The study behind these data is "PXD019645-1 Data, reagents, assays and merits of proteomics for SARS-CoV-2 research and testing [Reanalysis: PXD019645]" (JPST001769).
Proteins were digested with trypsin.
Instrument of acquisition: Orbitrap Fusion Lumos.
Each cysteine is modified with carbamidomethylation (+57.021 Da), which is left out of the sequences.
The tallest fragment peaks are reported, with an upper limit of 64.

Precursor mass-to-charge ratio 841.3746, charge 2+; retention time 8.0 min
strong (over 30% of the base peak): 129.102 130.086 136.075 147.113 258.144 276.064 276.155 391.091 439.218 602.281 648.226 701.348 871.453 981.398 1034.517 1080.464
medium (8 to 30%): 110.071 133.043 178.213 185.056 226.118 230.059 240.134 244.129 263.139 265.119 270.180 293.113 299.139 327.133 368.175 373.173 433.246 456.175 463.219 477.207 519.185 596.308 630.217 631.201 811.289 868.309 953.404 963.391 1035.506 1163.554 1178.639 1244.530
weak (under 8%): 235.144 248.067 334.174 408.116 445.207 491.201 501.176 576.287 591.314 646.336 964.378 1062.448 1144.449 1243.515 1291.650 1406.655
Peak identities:
129.102: y1-H2O+
130.086: y1-NH3+
133.043: a1+
136.075: immonium Y
147.113: y1+
235.144: VY-CO internal
244.129: DK internal
248.067: a2+
258.144: y2-H2O+
263.139: VY internal
265.119: EY-CO internal
270.180: GIV internal
276.064: b2+
276.155: y2+
293.113: EY internal
299.139: YY-CO internal
327.133: YY internal
334.174: YGI internal
373.173: DKE internal
391.091: b3+
433.246: YGIV internal
439.218: y3+
456.175: YYE internal
463.219: EYGI internal
491.201: b8++
501.176: b4-H2O+
519.185: b4+
602.281: y4+
630.217: b5-H2O+
631.201: b5-NH3+
646.336: y10++
648.226: b5+
701.348: y5+
811.289: b6+
868.309: b7+
871.453: y7+
953.404: a8+
963.391: b8-H2O+
981.398: b8+
1034.517: y8+
1062.448: b9-H2O+
1080.464: b9+
1163.554: y9+
1243.515: b10+
1291.650: y10+
Peptide call: CDDKEYGIVYYEK [99%]
Modifications: only the fixed ones
Calculated mass: 1680.7341 Da
Mass error: +0.3 ppm
Explained intensity: 86%
Cleavages seen: 11 of 12